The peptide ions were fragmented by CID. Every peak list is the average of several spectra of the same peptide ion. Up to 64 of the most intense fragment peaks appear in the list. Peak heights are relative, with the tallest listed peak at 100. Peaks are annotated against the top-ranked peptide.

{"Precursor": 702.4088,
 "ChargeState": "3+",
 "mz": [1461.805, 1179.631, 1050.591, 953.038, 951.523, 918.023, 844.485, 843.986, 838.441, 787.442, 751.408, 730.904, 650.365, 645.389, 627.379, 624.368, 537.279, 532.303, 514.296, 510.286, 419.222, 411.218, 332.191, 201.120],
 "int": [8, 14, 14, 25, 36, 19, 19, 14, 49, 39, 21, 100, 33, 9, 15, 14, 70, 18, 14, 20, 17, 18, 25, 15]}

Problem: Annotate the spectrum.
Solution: 201.120 is b2, 332.191 is internal AFL, 411.218 is internal PAIE, 419.222 is b4, 510.286 is internal PAIEV, 514.296 is b5-H2O, 532.303 is b5, 537.279 is y4, 627.379 is b6-H2O, 645.389 is b6, 650.365 is y5, 730.904 is y13^2+, 751.408 is y6, 787.442 is y14^2+, 838.441 is y7, 843.986 is y15^2+, 844.485 is y15^2+ M+1, 951.523 is y8, 953.038 is y17^2+, 1050.591 is y9, 1179.631 is y10

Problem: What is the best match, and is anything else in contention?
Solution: TVAFLLPAIEVLSTLPHQR - 99%

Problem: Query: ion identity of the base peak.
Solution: The peak at m/z 730.904 comes from y13^2+, that is, the last 13 residues (PAIEVLSTLPHQR), charge 2+.

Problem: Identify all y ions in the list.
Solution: y4, y5, y6, y7, y8, y9, y10, y13, y14, y15 and y17.